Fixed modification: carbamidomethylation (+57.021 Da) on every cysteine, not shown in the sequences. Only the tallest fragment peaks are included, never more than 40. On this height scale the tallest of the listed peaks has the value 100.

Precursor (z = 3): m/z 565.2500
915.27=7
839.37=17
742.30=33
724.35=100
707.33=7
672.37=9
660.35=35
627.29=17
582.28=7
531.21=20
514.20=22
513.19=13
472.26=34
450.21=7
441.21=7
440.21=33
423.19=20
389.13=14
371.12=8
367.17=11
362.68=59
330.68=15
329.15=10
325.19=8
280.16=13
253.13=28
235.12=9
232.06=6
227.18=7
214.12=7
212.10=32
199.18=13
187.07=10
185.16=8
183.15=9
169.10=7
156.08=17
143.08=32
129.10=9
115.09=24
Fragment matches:
156.08 → y_1 +H
253.13 → y_2 +P
367.17 → y_3 +N
514.20 → y_4 +M(ox)
627.29 → y_5 +L
724.35 → y_6 +P
362.68 → y_6²⁺
839.37 → y_7 +D
582.28 → y_10²⁺ +PNL
143.08 → b_2 +AA
214.12 → b_3 +A
329.15 → b_4 +D
531.21 → b_6 +SD
742.30 → b_8 +PN
235.12 → y_2-H2O
450.21 → y_4-CH4SO
660.35 → y_6-CH4SO
707.33 → y_6-NH3
330.68 → y_6-CH4SO²⁺
513.19 → b_6-H2O
115.09 → a_2
187.07 → int(AD)
212.10 → int(PN)
325.19 → int(PNL)
389.13 → int(ADSD)
440.21 → int(DPNL)
Proposed peptide: AAADSDPNLDPLM(ox)NPH - 0.90
Modified residues: oxidation on M13; Formula: C70H108N20O27S; Bonds covered: 12 of 15; Protein match: Zinc finger protein-like 1 (ZFPL1, O95159); Location: 289-304; Taxon: Homo sapiens; Order not shown by the fragments: S5-D6, P7-N8

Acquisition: This sample is of Homo sapiens origin. The peptide ions were fragmented by HCD.